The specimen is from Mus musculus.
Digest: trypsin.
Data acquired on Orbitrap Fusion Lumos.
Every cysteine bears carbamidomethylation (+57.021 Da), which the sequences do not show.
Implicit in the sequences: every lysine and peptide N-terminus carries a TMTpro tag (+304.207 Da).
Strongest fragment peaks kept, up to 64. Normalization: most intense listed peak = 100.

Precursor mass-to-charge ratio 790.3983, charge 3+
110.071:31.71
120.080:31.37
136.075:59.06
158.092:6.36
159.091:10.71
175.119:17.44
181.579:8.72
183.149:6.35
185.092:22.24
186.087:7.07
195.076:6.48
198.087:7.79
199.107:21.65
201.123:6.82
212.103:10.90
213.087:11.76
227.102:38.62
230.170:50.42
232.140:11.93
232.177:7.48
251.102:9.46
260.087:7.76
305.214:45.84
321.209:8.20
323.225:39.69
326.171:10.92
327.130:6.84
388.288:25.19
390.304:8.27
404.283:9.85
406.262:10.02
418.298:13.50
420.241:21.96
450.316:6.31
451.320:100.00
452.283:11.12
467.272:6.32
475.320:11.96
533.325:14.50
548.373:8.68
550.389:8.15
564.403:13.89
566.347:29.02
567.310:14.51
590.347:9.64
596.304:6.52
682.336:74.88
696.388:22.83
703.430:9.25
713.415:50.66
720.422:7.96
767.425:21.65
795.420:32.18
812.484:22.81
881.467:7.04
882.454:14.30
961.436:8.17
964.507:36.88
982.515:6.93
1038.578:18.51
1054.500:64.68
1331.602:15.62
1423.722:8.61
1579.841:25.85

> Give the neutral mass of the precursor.
A neutral mass of 2368.173 Da follows from (m/z − 1.00728) × 3.

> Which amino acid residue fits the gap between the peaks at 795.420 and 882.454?
Peak-to-peak difference 87.034; matches serine (S), residue mass 87.032.

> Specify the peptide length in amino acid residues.
Peptide length = 15 residues.

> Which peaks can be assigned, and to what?
y1 +K (451.320) | y2 +D (566.347) | y3 +F (713.415) | y4 +V (812.484) | y6 +PE (1038.578) | b1 +F (452.283) | b2 +D (567.310) | b3 +D (682.336) | b4 +L (795.420) | b5 +S (882.454) | b7 +GD (1054.500) | b9 +YN (1331.602) | y3-NH3 (696.388) | a4 (767.425) | int(PE-CO) (199.107) | int(LS) (201.123) | int(NP) (212.103) | int(PE) (227.102) | int(SGD) (260.087) | int(PEV) (326.171) | F immonium (120.080) | Y immonium (136.075) | whole tag (305.214)

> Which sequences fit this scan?
1. FDDLSGDYNPEVFDK - 99%